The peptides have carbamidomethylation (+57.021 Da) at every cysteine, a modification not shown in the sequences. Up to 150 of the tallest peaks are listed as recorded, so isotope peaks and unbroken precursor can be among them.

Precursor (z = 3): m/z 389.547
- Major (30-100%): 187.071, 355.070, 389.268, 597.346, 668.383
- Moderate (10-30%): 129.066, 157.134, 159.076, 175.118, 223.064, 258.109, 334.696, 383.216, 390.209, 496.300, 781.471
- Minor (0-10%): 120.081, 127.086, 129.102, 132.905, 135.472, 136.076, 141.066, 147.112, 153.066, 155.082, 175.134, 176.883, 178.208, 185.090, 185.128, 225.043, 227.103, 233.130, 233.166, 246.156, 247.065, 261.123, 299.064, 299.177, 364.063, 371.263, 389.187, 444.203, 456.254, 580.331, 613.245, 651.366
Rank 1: GAADALATLHAR 99%
Chemical formula: C49H83N17O16; Calculated monoisotopic mass: 1165.6204 Da; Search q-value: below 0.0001; Source protein: Prominin-like protein (LOC113494864, A0A7E5VLF8); Neutral mass: 1165.619 Da; Order not shown by the fragments: G1-A2, A3-A5
Peaks accounted for: 175.118 y1; 246.156 y2; 383.216 y3; 496.300 y4; 597.346 y5; 299.177 y5²⁺; 668.383 y6; 334.696 y6²⁺; 781.471 y7; 129.066 b2; 157.134 internal AL-CO; 159.076 internal AD-CO; 185.128 internal AL; 187.071 internal AD; 258.109 internal AAD

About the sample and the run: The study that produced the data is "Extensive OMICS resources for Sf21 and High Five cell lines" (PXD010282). Species listed for the study: Spodoptera frugiperda and Trichoplusia ni. Conditions of this sample: strain: High Five; material: cells; extract: tryptic peptides, high pH reversed-phase prefractionated; method: MaxQuant Andromeda peak list, HCD FTMS. Enzymatic digestion was performed using trypsin. Processing: isotope clusters collapsed and converted to charge 1; other peaks left as measured.